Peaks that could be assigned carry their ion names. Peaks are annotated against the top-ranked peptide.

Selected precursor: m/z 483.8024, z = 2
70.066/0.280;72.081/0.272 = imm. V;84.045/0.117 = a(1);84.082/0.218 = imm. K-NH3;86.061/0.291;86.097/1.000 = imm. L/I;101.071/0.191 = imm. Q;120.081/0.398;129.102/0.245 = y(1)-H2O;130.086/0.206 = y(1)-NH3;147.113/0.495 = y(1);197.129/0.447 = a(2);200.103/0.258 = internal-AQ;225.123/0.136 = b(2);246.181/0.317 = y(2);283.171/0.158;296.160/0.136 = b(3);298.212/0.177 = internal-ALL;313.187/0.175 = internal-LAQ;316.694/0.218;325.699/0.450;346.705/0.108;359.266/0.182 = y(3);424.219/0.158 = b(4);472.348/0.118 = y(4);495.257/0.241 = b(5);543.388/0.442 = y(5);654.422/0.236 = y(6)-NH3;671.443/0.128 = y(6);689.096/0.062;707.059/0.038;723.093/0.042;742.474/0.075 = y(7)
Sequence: (-17.03)-QLAQALLVK - very strong, 99%
Calculated mass: 965.5910 Da; Precursor error: -0.7 ppm; Intensity explained: 74%; Backbone bonds with an ion: 7 of 8; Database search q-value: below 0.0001; Source protein: Trinucleotide repeat-containing gene 6C protein (Tnrc6c, Q3UHC0); Protein positions: 1205-1213; Protein's organism: Mus musculus; Precursor neutral mass: 965.590 Da; Stretches of unproven order: Q1-L2

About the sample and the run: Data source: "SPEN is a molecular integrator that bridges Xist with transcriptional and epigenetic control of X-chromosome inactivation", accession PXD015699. Sample species: Mus musculus. Experimental condition: material: nuclear extract; extract: GFP-trap immunoprecipitate. Protein cleavage by trypsin. Fragmentation: HCD; instrument: Q Exactive HF-X.